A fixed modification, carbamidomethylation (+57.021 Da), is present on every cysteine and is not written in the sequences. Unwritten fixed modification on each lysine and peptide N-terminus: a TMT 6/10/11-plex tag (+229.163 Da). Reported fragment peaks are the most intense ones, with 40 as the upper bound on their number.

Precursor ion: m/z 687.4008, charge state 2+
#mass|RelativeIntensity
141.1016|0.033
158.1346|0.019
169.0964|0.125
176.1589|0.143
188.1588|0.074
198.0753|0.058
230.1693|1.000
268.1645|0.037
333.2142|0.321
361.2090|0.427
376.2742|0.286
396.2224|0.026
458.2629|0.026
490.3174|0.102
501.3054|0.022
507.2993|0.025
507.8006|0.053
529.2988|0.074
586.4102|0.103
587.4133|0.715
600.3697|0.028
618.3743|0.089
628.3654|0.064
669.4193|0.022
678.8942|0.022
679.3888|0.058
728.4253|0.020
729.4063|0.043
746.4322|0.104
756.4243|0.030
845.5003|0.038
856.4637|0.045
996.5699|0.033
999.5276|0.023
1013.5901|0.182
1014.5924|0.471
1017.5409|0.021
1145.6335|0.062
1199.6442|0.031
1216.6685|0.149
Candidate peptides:
1. MPAVQQNK: confident
Modified residues: only the fixed ones
Molecular formula: C54[13C]8H106N14[15N]2O16S
Error: -2.3 ppm
Explained intensity: 57%
Observed mass: 1372.787 Da
Labelled peaks:
376.2742 → y1
490.3174 → y2
618.3743 → y3
746.4322 → y4
845.5003 → y5
1013.5901 → y7
507.2993 → y7(2+)
361.2090 → b1
458.2629 → b2
529.2988 → b3
628.3654 → b4
756.4243 → b5
728.4253 → y4-H2O
729.4063 → y4-NH3
996.5699 → y7-NH3
333.2142 → a1
501.3054 → a3
600.3697 → a4
268.1645 → internal PAV
396.2224 → internal PAVQ
230.1693 → whole tag

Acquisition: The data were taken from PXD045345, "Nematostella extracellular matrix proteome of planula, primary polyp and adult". Taxonomy: Nematostella vectensis. The proteins underwent trypsin digestion. The experiment used Q Exactive as its mass spectrometer.